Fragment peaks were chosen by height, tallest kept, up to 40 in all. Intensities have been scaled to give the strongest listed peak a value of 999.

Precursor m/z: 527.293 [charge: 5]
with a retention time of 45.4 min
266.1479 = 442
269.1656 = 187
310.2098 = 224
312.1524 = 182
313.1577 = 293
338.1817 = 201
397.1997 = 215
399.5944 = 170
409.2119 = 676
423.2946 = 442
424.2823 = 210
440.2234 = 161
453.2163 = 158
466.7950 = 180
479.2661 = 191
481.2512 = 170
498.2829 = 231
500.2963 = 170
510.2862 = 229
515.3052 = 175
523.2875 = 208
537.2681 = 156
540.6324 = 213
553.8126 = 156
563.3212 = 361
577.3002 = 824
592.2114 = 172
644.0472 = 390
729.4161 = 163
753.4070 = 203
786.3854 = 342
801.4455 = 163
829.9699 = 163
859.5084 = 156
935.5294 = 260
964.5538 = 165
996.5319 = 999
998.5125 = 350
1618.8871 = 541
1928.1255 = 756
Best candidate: GAPVDPPAPLVLIMHKPLGVVC(cam)SHK
Certainty: high
Next best: none
Mods: carbamidomethylation on C22
Protein match: Pseudouridine synthase (CCNA_01915, A0A0H3C9F0)
Position in protein: 61-85
Taxon: Caulobacter vibrioides
Precursor neutral mass: 2631.429 Da
Residues the ladder does not order: G1-P6, P7-A8, P9-V11, I13-K16, P17-L18, G19-K25
Labelled peaks:
int(PPA): 266.1479
int(MHK): 397.1997
int(PVDP): 409.2119
int(PLVL): 423.2946
int(IMHK): 510.2862
b6: 537.2681
y10-H2O(2+): 553.8126
int(PVDPPA): 577.3002
y13(2+): 753.4070
y7: 786.3854
y14-NH3(2+): 801.4455
y17(2+): 964.5538
y9: 996.5319
y14: 1618.8871
y17: 1928.1255

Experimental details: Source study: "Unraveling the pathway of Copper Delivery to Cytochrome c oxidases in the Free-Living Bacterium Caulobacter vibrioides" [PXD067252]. Source species: Caulobacter vibrioides NA1000. Sample conditions: strain: NA1000; material: whole cells. Protease used: trypsin. For these measurements the instrument was timsTOF Pro.